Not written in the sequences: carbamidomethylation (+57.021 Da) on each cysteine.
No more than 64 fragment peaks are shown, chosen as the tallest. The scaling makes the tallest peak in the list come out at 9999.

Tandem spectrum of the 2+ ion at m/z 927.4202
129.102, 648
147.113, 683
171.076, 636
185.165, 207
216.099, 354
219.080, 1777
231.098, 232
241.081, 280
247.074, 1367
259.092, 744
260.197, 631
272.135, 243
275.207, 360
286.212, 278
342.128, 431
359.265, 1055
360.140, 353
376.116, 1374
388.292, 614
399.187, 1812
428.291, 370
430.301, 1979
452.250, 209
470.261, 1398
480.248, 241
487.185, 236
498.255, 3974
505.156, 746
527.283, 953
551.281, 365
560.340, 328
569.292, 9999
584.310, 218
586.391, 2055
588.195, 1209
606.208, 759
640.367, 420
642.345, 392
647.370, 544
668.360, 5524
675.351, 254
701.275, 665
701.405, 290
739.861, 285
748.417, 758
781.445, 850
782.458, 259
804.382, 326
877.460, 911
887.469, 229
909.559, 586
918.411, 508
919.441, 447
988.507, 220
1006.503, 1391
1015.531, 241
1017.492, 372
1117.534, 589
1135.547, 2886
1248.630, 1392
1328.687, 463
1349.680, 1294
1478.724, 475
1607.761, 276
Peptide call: DMEETIEEETSGDLKK [0.99]
Elemental formula: C75H124N18O34S | Calculated mass: 1852.8248 Da | Intensity explained: 37% | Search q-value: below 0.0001 | Taxon: Mus musculus | Observed mass: 1852.826 Da | Residues whose order the peaks leave open: D1-M2, G12-D13
Peak assignments: 129.102 is y1-H2O+, 147.113 is y1+, 219.080 is a2+, 247.074 is b2+, 275.207 is y2+, 342.128 is internal EET-H2O, 360.140 is internal EET, 376.116 is b3+, 388.292 is y3+, 505.156 is b4+, 560.340 is y5+, 588.195 is b5-H2O+, 606.208 is b5+, 647.370 is y6+, 701.275 is b6-H2O+, 739.861 is y13++, 748.417 is y7+, 804.382 is y14++, 877.460 is y8+, 918.411 is p-H2O++, 1006.503 is y9+, 1117.534 is y10-H2O+, 1135.547 is y10+, 1248.630 is y11+, 1349.680 is y12+, 1478.724 is y13+, 1607.761 is y14+

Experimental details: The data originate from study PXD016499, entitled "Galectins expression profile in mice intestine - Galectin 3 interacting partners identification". Organism: Mus musculus. Experimental condition: strain: C57BL/6; material: jejunum enterocytes. Proteins were cut into peptides with trypsin. Fragmentation method: HCD.